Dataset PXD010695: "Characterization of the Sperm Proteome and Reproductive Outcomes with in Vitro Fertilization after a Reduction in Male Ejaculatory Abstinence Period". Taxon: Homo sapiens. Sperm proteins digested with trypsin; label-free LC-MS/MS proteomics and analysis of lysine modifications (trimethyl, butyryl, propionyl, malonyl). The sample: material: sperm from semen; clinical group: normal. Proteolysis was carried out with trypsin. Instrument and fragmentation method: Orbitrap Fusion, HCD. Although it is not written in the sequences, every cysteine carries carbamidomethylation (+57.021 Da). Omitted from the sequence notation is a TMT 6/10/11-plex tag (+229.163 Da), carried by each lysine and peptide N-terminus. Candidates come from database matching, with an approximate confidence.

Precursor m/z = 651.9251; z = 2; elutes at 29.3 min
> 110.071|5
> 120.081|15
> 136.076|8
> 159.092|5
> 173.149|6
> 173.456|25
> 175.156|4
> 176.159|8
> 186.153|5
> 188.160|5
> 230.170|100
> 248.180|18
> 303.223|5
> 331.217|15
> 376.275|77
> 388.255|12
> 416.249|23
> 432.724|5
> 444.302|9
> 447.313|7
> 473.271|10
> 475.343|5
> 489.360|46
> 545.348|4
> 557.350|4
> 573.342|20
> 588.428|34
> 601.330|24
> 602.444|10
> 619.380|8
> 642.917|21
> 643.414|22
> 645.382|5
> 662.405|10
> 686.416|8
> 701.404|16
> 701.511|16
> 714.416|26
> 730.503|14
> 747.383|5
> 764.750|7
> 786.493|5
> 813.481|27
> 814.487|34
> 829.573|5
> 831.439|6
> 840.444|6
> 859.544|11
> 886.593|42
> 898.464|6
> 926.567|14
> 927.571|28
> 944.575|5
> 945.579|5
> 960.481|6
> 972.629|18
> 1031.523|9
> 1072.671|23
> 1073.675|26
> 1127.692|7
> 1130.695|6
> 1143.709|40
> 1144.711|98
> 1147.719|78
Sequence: TLEQLLK
ID confidence: 99%
Other candidates: none found
Mods: only the fixed ones
Monoisotopic mass: 1301.8324 Da
Bonds covered: 6 of 6
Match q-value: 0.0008
Protein match: Cytoplasmic dynein 2 heavy chain 1 (DYNC2H1, Q8NCM8)
Organism: Homo sapiens
Measured neutral mass: 1301.836 Da
Order taken from the database: none
Assigned peaks: [(376.275, "y1"), (489.360, "y2"), (602.444, "y3"), (730.503, "y4"), (859.544, "y5"), (972.629, "y6"), (331.217, "b1"), (444.302, "b2"), (573.342, "b3"), (701.404, "b4"), (814.487, "b5"), (927.571, "b6"), (303.223, "a1"), (545.348, "a3"), (786.493, "a5"), (642.917, "precursor-H2O^2"), (643.414, "precursor-NH3^2"), (230.170, "cleaved tag")]
Likely also present: WGQIVLK, 2+, precursor 651.42. Ions: b2 473.271, y3 588.428, b3 601.330, y4 701.511, b4 714.416, b5 813.481, y5 829.573, y6 886.593, b6 926.567